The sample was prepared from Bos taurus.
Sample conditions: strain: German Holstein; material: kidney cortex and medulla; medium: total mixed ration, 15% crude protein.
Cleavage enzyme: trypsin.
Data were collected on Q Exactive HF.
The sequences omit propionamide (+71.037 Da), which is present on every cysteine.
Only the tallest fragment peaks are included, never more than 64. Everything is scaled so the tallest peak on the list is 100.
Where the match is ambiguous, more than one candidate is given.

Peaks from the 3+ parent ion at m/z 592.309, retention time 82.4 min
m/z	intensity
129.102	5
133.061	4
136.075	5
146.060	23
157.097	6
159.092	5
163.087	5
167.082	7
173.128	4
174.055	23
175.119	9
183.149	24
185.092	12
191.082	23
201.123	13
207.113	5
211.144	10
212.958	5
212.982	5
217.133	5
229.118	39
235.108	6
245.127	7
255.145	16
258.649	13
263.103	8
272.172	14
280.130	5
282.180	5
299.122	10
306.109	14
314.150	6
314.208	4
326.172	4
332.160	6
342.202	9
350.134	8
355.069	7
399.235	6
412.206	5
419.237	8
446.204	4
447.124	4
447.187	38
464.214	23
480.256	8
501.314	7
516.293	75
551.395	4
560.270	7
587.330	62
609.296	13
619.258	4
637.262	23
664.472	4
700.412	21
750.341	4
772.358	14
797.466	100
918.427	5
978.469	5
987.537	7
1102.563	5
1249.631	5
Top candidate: IDIPSFDW[Trp->Kynurenin]PIAPFPR
Confidence in the match: probable
Modified residues: oxidation to kynurenine on W8
Chemical formula: C86H123N19O22
Bonds covered: 12 of 14
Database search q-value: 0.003
Species: Bos taurus
Residues the ladder does not order: I1-D2, P4-S5
Fragment annotation: 157.097 (internal PS-CO), 159.092 (W immonium), 167.082 (internal PS-H2O), 175.119 (y(1)+), 183.149 (internal IP-CO), 185.092 (internal PS), 201.123 (a(2)+), 207.113 (internal SF-CO), 211.144 (internal IP), 217.133 (internal PF-CO), 229.118 (b(2)+), 235.108 (internal SF), 245.127 (internal PF), 255.145 (y(2)-NH3+), 258.649 (y(4)++), 263.103 (internal FD), 272.172 (y(2)+), 282.180 (internal PIA), 306.109 (internal DW[Trp->Kynurenin]), 314.150 (internal PSF-H2O), 314.208 (a(3)+), 326.172 (internal DIP), 332.160 (internal PSF), 342.202 (b(3)+), 350.134 (internal SFD), 399.235 (y(7)++), 419.237 (y(3)+), 447.187 (internal PSFD), 516.293 (y(4)+), 587.330 (y(5)+), 637.262 (internal PSFDW[Trp->Kynurenin]), 700.412 (y(6)+), 797.466 (y(7)+), 987.537 (y(8)+), 1102.563 (y(9)+), 1249.631 (y(10)+)